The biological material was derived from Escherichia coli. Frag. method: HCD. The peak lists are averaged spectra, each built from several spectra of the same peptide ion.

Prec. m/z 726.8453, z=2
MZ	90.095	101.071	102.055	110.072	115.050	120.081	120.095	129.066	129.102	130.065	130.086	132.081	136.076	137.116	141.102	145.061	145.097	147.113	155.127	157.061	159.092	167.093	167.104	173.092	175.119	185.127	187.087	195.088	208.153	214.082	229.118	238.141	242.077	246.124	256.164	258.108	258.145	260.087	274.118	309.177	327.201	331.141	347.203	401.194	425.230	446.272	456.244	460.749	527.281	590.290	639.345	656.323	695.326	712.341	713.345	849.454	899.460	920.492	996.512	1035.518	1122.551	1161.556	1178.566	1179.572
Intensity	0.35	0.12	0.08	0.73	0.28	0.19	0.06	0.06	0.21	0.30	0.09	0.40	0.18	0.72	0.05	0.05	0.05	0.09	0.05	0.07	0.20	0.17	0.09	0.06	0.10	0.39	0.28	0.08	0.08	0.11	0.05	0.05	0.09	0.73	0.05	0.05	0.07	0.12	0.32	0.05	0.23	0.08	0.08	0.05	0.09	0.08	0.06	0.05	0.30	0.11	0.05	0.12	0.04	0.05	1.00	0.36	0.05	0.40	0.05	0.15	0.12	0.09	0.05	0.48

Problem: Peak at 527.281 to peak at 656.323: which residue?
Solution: The residue mass of glutamate (E) is 129.043, which matches the gap of 129.042.

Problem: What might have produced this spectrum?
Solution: SWGSDAK(+8)GEAEAAR(+10)
Posterior probability: 0.99

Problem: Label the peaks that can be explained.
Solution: 185.127 is y1 | 256.164 is y2 | 327.201 is y3 | 456.244 is y4 | 527.281 is y5 | 656.323 is y6 | 713.345 is y7 | 849.454 is y8 | 425.230 is y8²⁺ | 920.492 is y9 | 460.749 is y9²⁺ | 1035.518 is y10 | 1122.551 is y11 | 1179.572 is y12 | 590.290 is y12²⁺ | 274.118 is b2 | 331.141 is b3 | 1161.556 is y12-H2O | 246.124 is a2 | 145.061 is internal GS | 208.153 is internal AK(+8) | 242.077 is internal GSD-H2O | 258.108 is internal GEA | 260.087 is internal GSD | 102.055 is imm. E | 159.092 is imm. W

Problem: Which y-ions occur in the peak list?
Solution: y1, y2, y3, y4, y5, y6, y7, y8, y9, y10, y11 and y12.

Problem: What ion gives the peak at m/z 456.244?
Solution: m/z 456.244 is y4: the last 4 residues (EAAR), charge 1+.

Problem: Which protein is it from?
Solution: Uncharacterized protein YgaM (ygaM, P0ADQ7), residues 34 to 47.